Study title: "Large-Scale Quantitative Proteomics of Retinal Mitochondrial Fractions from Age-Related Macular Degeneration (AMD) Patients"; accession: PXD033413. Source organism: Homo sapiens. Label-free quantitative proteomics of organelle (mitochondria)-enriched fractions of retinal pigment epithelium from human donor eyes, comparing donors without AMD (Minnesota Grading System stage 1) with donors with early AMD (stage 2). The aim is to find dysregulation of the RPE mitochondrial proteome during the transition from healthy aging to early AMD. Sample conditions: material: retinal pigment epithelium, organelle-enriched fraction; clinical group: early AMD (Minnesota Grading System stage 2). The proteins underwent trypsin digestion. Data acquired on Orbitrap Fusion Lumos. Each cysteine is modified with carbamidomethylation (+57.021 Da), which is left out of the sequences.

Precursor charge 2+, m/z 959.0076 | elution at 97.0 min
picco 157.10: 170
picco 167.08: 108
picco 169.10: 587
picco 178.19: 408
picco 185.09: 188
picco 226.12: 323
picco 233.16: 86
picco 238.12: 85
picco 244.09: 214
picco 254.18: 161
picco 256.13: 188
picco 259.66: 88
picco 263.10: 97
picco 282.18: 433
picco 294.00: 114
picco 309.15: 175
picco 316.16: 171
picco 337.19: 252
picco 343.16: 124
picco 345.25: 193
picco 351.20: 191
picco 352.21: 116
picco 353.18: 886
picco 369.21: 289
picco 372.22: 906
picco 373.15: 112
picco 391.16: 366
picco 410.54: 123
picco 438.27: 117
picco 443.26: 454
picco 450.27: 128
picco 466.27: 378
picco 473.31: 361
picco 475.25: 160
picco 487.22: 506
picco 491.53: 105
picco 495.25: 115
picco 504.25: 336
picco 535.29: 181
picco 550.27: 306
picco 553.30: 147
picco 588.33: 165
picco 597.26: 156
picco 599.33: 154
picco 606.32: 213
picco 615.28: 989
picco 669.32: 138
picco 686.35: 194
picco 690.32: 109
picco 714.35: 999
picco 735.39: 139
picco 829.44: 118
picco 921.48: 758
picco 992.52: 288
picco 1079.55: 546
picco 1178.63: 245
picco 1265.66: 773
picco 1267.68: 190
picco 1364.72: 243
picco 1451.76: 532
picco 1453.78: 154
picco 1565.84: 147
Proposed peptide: PSPAISVSVSAPAFYAPQK (confidence 99%)
Modifications: none
Monoisotopic mass: 1916.0044 Da
Mass error: -1.9 ppm
Share of listed intensity explained: 48%
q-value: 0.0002
Protein: Zyxin (ZYX, Q15942)
Position in protein: 6-24
Marked peaks:
picco 157.10: 170 <a2>
picco 167.08: 108 <b2-H2O>
picco 169.10: 587 <none>
picco 178.19: 408 <none>
picco 185.09: 188 <b2>
picco 226.12: 323 <none>
picco 233.16: 86 <none>
picco 238.12: 85 <internal-SPA-H2O>
picco 244.09: 214 <none>
picco 254.18: 161 <none>
picco 256.13: 188 <internal-SPA>
picco 259.66: 88 <none>
picco 263.10: 97 <none>
picco 282.18: 433 <internal-PAI>
picco 294.00: 114 <none>
picco 309.15: 175 <none>
picco 316.16: 171 <internal-PAF>
picco 337.19: 252 <none>
picco 343.16: 124 <none>
picco 345.25: 193 <none>
picco 351.20: 191 <none>
picco 352.21: 116 <none>
picco 353.18: 886 <b4>
picco 369.21: 289 <internal-SPAI>
picco 372.22: 906 <y3>
picco 373.15: 112 <none>
picco 391.16: 366 <none>
picco 410.54: 123 <none>
picco 438.27: 117 <none>
picco 443.26: 454 <y4>
picco 450.27: 128 <none>
picco 466.27: 378 <b5>
picco 473.31: 361 <none>
picco 475.25: 160 <none>
picco 487.22: 506 <none>
picco 491.53: 105 <none>
picco 495.25: 115 <none>
picco 504.25: 336 <none>
picco 535.29: 181 <b6-H2O>
picco 550.27: 306 <internal-PAFYA>
picco 553.30: 147 <b6>
picco 588.33: 165 <none>
picco 597.26: 156 <none>
picco 599.33: 154 <none>
picco 606.32: 213 <y5>
picco 615.28: 989 <none>
picco 669.32: 138 <none>
picco 686.35: 194 <none>
picco 690.32: 109 <none>
picco 714.35: 999 <none>
picco 735.39: 139 <none>
picco 829.44: 118 <none>
picco 921.48: 758 <y8>
picco 992.52: 288 <y9>
picco 1079.55: 546 <y10>
picco 1178.63: 245 <y11>
picco 1265.66: 773 <y12>
picco 1267.68: 190 <none>
picco 1364.72: 243 <y13>
picco 1451.76: 532 <y14>
picco 1453.78: 154 <none>
picco 1565.84: 147 <none>